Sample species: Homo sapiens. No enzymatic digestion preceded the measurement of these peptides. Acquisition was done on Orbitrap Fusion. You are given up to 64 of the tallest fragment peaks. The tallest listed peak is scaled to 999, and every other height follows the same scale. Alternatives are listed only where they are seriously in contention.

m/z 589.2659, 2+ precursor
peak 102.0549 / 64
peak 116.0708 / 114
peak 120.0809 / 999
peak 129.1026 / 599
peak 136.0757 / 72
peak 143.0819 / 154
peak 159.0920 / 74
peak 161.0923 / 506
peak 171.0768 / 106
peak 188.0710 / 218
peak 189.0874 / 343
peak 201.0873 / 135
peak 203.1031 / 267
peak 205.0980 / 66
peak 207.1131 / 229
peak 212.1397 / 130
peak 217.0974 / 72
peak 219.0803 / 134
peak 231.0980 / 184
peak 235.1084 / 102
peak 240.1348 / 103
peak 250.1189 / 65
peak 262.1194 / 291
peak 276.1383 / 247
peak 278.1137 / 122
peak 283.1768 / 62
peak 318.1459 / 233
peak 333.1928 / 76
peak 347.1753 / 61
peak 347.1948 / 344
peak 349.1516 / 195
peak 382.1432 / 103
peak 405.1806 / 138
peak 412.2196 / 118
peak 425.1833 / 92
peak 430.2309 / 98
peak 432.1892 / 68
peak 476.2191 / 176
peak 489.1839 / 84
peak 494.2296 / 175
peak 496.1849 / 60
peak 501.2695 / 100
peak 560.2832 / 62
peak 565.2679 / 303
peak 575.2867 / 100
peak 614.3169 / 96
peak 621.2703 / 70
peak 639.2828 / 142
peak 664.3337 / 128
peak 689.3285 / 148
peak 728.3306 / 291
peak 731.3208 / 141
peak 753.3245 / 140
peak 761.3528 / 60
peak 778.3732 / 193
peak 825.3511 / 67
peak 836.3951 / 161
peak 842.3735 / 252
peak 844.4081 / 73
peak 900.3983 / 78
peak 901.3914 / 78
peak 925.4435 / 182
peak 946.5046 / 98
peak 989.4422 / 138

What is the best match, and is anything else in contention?
TSFNYAM(+15.99)KEA, probability 0.99

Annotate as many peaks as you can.
| m/z | ion |
|---|---|
| 102.0549 | imm E |
| 120.0809 | imm F |
| 136.0757 | imm Y |
| 161.0923 | a2 |
| 171.0768 | b2-18 |
| 189.0874 | b2 |
| 201.0873 | y2-18 |
| 318.1459 | b3-18 |
| 347.1753 | internal-AM(+15.99)K |
| 347.1948 | y3 |
| 349.1516 | internal-SFN |
| 382.1432 | internal-YAM(+15.99) |
| 405.1806 | internal-M(+15.99)KE |
| 425.1833 | internal-FNY |
| 430.2309 | y4-64 |
| 432.1892 | b4-18 |
| 476.2191 | y4-18 |
| 494.2296 | y4 |
| 496.1849 | internal-NYAM(+15.99) |
| 501.2695 | y5-64 |
| 565.2679 | y5 |
| 664.3337 | y6-64 |
| 728.3306 | y6 |
| 778.3732 | y7-64 |
| 825.3511 | y7-17 |
| 842.3735 | y7 |
| 925.4435 | y8-64 |
| 989.4422 | y8 |
Probably mixed in: TEEEKNIKW (2+, m/z 588.80): y1 205.0980, b2 231.0980, y2 333.1928, b4 489.1839, b6 731.3208, b7 844.4081, y7 946.5046